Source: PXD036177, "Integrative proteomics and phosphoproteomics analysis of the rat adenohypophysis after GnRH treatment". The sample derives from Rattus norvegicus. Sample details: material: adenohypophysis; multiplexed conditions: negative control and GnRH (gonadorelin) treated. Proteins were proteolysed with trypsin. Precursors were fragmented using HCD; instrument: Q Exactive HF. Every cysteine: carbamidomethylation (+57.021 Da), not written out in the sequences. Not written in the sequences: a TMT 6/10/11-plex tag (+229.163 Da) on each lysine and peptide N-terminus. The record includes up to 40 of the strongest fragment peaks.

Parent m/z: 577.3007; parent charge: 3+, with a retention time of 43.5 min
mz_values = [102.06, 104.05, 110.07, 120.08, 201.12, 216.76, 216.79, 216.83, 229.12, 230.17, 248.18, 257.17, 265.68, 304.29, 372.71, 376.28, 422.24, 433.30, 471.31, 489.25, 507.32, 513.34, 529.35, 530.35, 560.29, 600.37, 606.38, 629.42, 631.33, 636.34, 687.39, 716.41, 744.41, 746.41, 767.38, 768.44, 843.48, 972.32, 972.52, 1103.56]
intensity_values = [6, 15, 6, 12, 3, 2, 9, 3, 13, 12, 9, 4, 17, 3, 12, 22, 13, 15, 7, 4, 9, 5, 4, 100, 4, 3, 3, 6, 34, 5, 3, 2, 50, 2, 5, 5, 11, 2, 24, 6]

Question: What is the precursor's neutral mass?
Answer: 1728.880 Da, from (m/z − 1.00728) × 3.

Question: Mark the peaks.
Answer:
y1+ 376.28
y2+ 513.34
y2++ 257.17
y3+ 600.37
y4+ 687.39
b3+ 636.34
b4+ 767.38
imm E 102.06
imm M 104.05
imm H 110.07
imm F 120.08
intact tag 230.17

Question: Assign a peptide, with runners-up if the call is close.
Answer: MFQMFESSHK
Confidence: 0.99

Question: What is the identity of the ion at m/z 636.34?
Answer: m/z 636.34 is identified as b3+, representing the first 3 residues (MFQ), charge 1+.

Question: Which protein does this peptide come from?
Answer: Inhibitor of carbonic anhydrase (Inhca, A0ABK0LXQ3), residues 747 to 756 (not unique: other genes encoding it, 1).

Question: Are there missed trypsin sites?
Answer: None.

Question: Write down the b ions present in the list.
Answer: b3 and b4.